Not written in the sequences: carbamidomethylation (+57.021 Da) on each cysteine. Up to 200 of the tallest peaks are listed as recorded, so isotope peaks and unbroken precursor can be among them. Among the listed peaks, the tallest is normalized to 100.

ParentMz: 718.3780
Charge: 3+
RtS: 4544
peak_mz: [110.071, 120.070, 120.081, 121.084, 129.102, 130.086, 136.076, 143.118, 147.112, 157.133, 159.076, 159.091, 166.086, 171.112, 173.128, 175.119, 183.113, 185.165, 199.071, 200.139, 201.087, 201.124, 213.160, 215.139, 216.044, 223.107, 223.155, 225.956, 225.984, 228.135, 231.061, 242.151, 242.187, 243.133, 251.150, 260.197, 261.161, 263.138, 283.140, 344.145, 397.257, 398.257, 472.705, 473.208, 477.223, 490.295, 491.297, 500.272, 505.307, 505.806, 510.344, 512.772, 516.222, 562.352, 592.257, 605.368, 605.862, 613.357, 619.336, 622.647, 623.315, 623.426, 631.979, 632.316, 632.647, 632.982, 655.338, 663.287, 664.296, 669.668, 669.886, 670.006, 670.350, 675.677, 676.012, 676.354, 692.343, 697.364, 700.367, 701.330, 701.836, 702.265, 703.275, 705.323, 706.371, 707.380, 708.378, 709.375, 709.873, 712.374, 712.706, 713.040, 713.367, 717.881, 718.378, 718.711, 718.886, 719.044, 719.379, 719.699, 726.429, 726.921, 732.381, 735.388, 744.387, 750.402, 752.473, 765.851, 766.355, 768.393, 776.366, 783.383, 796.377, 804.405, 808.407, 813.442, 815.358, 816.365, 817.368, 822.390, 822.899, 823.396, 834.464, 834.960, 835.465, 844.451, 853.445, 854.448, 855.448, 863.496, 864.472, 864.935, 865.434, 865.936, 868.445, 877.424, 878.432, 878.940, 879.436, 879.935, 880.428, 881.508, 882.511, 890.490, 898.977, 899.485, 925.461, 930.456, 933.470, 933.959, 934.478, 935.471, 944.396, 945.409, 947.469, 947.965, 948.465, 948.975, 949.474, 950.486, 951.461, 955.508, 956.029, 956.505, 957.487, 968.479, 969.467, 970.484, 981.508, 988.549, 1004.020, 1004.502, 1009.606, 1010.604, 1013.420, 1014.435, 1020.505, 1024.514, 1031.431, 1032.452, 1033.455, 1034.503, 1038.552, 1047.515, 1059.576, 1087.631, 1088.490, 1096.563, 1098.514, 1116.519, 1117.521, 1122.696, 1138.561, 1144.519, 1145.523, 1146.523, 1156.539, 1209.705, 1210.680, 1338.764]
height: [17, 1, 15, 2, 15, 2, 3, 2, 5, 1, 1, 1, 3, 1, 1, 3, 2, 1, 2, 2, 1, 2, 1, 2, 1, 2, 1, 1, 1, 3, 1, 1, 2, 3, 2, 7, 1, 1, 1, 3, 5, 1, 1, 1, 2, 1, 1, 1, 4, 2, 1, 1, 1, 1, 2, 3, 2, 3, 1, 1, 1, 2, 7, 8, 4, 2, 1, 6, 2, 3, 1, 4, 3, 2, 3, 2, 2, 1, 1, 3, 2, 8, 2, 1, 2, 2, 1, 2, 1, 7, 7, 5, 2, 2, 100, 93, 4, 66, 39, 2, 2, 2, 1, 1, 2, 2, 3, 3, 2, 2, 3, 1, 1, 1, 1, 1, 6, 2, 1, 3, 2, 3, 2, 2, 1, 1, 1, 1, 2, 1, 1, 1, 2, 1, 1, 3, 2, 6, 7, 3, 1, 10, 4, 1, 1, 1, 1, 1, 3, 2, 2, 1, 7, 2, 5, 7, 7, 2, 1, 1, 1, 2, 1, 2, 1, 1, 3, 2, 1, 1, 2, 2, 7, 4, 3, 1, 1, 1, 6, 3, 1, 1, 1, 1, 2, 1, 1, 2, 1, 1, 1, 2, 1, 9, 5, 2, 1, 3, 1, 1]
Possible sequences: {"M(ox)NLE(-h2o)SEIESLKEELIHLK": "70%", "M(ox)NLES(-h2o)EIESLKEELIHLK": "10%", "M(ox)NLESE(-h2o)IESLKEELIHLK": "5%"}
Localization is not certain.
Fragment ions for the first candidate: y1 (147.11), y2 (260.20), y3 (397.26), y4 (510.34), y5 (623.43), y6 (752.47), y7 (881.51), y8 (1009.61), y8^2+ (505.31), y9 (1122.70), y10 (1209.71), y10^2+ (605.37), y11 (1338.76), y11^2+ (669.89), y12^2+ (726.43), y14^2+ (834.46), b6 (702.27), b7 (815.36), b8 (944.40), b9 (1031.43), b10 (1144.52), b12^2+ (701.33), b13^2+ (765.85), b14^2+ (822.39), b15^2+ (878.94), b16^2+ (947.47), b17^2+ (1004.02), y1-18 (129.10), y1-17 (130.09), y2-18 (242.19), y7-18 (863.50), y7-17 (864.47), b9-18 (1013.42), a10 (1116.52), p-18^3+ (712.37), p^3+ (718.38), internal SL-28 (173.13), internal SL-18 (183.11), internal E(-h2o)S (199.07), internal NL-28 (200.14), internal SL (201.12), internal EI-28 (215.14), internal IH-28 (223.16), internal NL (228.14), internal EI (243.13), internal IH (251.15), internal LKEE (500.27), imm. H (110.07), y3 isotope (398.26), y8^2+ isotope (505.81), b12^2+ isotope (701.84), b6 isotope (703.28), p-18^3+ isotope (712.71), p-18^3+ 2nd isotope (713.04), p^3+ isotope (718.71), p^3+ 2nd isotope (719.04), p^3+ 3rd isotope (719.38), b13^2+ isotope (766.36), b7 isotope (816.37), b7 2nd isotope (817.37), y14^2+ isotope (834.96), y14^2+ 2nd isotope (835.47), b15^2+ isotope (879.44), b15^2+ 2nd isotope (879.94), y7 isotope (882.51), b16^2+ isotope (947.97), b16^2+ 2nd isotope (948.47), y8 isotope (1010.60), a10 isotope (1117.52), b10 isotope (1145.52), b10 2nd isotope (1146.52)

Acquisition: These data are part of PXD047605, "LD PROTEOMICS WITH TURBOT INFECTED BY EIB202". Biological source: Scophthalmus maximus. Turbot were injected intraperitoneally with PBS, live Edwardsiella piscicida EIB202, or inactivated EIB202 to test how immune stimulation changes the liver lipid droplet proteome. Liver lipid droplets were isolated 48 hours after injection and analysed by label-free quantitative proteomics. Recorded for this sample: material: liver lipid droplets; time: 48 hours post-injection; treatment: PBS injection (control). Protease used: trypsin. Instrument and fragmentation method: Q Exactive HF, HCD.